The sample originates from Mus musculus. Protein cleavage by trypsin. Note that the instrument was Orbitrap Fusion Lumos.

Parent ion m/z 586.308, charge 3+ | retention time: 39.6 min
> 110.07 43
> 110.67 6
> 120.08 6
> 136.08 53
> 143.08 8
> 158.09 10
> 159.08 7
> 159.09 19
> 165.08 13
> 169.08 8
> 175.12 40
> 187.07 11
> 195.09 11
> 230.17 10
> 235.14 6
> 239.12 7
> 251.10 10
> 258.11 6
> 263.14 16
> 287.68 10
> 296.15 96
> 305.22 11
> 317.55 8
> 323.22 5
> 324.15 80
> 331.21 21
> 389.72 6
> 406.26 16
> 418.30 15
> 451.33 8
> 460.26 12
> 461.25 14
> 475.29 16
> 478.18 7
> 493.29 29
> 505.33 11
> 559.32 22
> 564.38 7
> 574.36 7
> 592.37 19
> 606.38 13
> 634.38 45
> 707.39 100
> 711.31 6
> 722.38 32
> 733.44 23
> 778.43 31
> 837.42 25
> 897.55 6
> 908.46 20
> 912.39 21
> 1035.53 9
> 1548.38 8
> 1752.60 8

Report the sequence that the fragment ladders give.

For precursor m/z 586.308 and charge 3+: neutral mass 1755.902 Da.

The y series is read from the C-terminus and starts from water plus a proton (19.018):
y1 175.12: +156.10 = R
y? 331.21: +156.09 = a gap, perhaps R, or G + V
y? 460.26: +129.05 = E
y? 559.32: +99.06 = V
y? 722.38: +163.06 = Y
y? 837.42: +115.04 = D
y? 908.46: +71.04 = A
The whole peptide (MH+) lies 848.45 above the last y ion, matching an unassigned stretch

b series (read from the N-terminus; start 1.007, a proton):
b1 406.26: +405.25 = T with the terminal +304.21
b2 493.29: +87.03 = S
b3 592.37: +99.08 = V
b4 707.39: +115.02 = D
b5 778.43: +71.04 = A
b? 1035.53: +257.10 = a gap, perhaps A + W, or C(+57.02) + P, or E + Q

Between the cleavages of b 778.43 and y 908.46, by the precursor mass: 71.03 = A

These singly charged ions give only part of the sequence: [TMTpro]-TSVDAAADYVE<156.09>R.

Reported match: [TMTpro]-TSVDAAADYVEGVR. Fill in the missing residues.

The gap of 156.09 is GV, calculated 156.090.
The whole peptide comes to 1755.896 Da, against 1755.902 measured.

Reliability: very high
Fragment assignments: {"imm. Y": 136.08, "int. AA": 143.08, "y1-NH3": 158.09, "int. DA-CO": 159.08, "y1": 175.12, "int. DA": 187.07, "int. YV-CO": 235.14, "int. DAA": 258.11, "int. YV": 263.14, "whole tag": 305.22, "y3": 331.21, "b1": 406.26, "y4": 460.26, "b2-H2O": 475.29, "b2": 493.29, "y5": 559.32, "b3": 592.37, "b4": 707.39, "y6": 722.38, "b5": 778.43, "y7": 837.42, "y8": 908.46, "b8": 1035.53}